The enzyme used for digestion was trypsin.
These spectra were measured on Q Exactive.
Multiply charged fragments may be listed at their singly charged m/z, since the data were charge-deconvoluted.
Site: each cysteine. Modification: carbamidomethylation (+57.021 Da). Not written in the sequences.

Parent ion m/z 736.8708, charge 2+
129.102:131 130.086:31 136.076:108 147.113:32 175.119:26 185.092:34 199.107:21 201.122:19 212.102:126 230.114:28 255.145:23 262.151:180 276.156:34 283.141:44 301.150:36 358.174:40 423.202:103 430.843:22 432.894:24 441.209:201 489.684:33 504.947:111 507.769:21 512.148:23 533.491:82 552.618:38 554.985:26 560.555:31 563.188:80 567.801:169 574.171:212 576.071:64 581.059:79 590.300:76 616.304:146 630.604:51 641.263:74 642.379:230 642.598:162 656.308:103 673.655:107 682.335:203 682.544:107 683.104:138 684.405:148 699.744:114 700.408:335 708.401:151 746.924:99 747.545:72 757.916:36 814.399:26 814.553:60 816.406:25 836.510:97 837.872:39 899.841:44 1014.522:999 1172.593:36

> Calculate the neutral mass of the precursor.
The calculation (m/z − 1.00728) × 2 returns 1471.727 Da.

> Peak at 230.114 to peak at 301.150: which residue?
The match is alanine (A): gap 71.036, residue mass 71.037.

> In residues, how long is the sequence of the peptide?
Its length is 16 residues.

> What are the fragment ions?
{"175.12": "y(1)", "212.10": "b(3)-H2O", "230.11": "b(3)", "262.15": "y(2)", "283.14": "b(4)-H2O", "301.15": "b(4)", "358.17": "b(5)", "441.21": "b(6)-H2O", "507.77": "y(10)²⁺", "616.30": "y(6)", "1014.52": "y(10)", "1172.59": "y(12)"}

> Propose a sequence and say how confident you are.
AGTAGTPTVTPAADSR [near certain]

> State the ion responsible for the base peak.
The peak at m/z 1014.522 is assigned to y(10), which represents the last 10 residues (PTVTPAADSR), charge 1+.

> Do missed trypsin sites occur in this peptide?
Missed sites: 0.